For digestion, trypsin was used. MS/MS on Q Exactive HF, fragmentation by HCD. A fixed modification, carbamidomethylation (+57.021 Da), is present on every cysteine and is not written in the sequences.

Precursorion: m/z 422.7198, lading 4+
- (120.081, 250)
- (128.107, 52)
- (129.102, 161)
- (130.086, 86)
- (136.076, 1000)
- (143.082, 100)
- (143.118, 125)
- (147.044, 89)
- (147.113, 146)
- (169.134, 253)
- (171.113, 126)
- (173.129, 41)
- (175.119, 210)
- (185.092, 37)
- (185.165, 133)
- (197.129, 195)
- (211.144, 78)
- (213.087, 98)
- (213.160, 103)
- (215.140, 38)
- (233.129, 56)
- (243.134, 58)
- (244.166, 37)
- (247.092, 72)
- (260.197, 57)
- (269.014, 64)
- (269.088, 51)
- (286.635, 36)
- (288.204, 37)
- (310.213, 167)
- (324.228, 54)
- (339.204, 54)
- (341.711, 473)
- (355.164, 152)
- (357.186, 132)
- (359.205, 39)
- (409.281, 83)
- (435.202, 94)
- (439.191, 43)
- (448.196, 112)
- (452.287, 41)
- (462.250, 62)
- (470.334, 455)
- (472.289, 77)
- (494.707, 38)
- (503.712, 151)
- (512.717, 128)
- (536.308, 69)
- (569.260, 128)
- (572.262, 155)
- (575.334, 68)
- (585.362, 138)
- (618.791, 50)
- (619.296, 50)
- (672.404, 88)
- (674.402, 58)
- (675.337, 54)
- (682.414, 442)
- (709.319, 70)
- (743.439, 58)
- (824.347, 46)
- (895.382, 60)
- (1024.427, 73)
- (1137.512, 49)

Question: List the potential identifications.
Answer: AAPVLVIEADHHMER
How sure: 0.99

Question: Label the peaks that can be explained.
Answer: 175.12 y1; 310.21 internal-PVL; 572.26 y4; 355.16 y5(2+); 503.71 y8-18(2+); 569.26 y9(2+); 512.72 y8(2+); 448.20 y7(2+); 143.08 b2; 435.20 y3; 409.28 internal-PVLV; 1024.43 y8; 709.32 y5; 895.38 y7; 675.34 y11(2+); 339.20 b4; 619.30 y10(2+) isotope; 618.79 y10(2+); 1137.51 y9; 824.35 y6; 439.19 y7-18(2+); 452.29 b5; 286.64 y4(2+)

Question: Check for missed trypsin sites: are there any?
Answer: Missed sites: 0.

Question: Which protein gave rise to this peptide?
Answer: Thymidine kinase 2, mitochondrial (TK2, O00142), residues 229 to 243.